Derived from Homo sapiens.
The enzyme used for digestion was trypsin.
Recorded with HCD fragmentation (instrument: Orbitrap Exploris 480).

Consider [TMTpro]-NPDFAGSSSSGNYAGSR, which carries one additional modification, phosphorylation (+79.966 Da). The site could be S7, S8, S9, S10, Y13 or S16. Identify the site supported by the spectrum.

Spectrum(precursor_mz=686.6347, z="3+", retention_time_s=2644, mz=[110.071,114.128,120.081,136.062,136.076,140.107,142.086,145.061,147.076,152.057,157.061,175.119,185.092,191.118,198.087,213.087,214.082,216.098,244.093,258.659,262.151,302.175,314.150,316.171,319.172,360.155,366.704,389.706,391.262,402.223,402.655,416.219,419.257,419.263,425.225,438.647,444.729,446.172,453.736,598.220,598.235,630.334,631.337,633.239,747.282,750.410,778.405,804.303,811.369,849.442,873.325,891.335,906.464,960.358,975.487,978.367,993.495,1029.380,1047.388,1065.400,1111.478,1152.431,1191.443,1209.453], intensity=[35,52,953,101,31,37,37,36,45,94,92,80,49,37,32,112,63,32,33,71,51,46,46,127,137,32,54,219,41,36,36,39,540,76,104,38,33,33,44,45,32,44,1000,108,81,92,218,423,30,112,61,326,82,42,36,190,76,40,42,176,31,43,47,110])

The residue carrying it is Y13: [TMTpro]-NPDFAGSSSSGNY[Phospho]AGSR. When tested against y5 at 633.239, y6 at 747.282 and y7 at 804.303, the placement at Y13 holds and the placement at S10 does not. y2 at 262.151 and y3 at 319.172 can be matched with the modification on Y13, but not with it on S16. It is Y13, and not S9, that fits y5 at 633.239, y7 at 804.303 and y8 at 891.335.

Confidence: 99%
Peaks accounted for: Imm-F 120.081, Imm-Y 136.076, int GS 145.061, y1 175.119, int PD-CO 185.092, int AGS-H2O 198.087, int PD 213.087, int AGS 216.098, y2 262.151, y3 319.172, int PDF 360.155, a1 391.262, y7²⁺ 402.655, b1 419.257, y8²⁺ 446.172, b3 631.337, y5 633.239, y6 747.282, a4 750.410, b4 778.405, y7 804.303, b5 849.442, y8-H2O 873.325, y8 891.335, b6 906.464, y9-H2O 960.358, b7-H2O 975.487, y9 978.367, b7 993.495, y10-H2O 1047.388, y10 1065.400, y11 1152.431, y12-H2O 1191.443, y12 1209.453